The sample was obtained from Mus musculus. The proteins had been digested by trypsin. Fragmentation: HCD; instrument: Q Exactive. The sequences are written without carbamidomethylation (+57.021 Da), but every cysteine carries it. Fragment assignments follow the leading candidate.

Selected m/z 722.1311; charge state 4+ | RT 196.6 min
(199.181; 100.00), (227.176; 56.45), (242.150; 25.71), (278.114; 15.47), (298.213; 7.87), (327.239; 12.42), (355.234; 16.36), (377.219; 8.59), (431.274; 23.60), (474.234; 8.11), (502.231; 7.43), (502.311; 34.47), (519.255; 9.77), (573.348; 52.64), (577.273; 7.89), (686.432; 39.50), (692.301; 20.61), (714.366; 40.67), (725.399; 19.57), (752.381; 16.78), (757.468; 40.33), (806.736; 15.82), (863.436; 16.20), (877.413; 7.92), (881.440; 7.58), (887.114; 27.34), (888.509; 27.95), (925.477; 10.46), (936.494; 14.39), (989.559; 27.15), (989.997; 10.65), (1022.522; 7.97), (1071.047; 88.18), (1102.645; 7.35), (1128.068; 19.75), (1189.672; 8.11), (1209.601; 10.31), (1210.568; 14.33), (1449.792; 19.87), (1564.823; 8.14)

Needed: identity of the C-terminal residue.
K, lysine.

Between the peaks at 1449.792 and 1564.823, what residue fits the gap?
The spacing of 115.031 matches aspartate (D), whose residue mass is 115.027.

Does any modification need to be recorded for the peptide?
No, none.

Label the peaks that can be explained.
a2+ = 199.181 | b2+ = 227.176 | int(LAG) = 242.150 | int(YN) = 278.114 | b3+ = 298.213 | a4+ = 327.239 | b4+ = 355.234 | y4+ = 431.274 | y5+ = 502.311 | y6+ = 573.348 | int(PGDGHI) = 577.273 | y7+ = 686.432 | y21+++ = 714.366 | y14++ = 725.399 | y22+++ = 752.381 | y8+ = 757.468 | y23+++ = 806.736 | y25+++ = 863.436 | y26+++ = 887.114 | y9+ = 888.509 | y18++ = 936.494 | y10+ = 989.559 | y20++ = 1022.522 | y21++ = 1071.047 | y11+ = 1102.645 | y22++ = 1128.068 | y12+ = 1189.672 | y23++ = 1209.601 | y14+ = 1449.792 | y15+ = 1564.823

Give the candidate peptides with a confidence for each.
ILAGLYNPGDGHIDPYSLTMALAAGARK
Estimated confidence: 0.99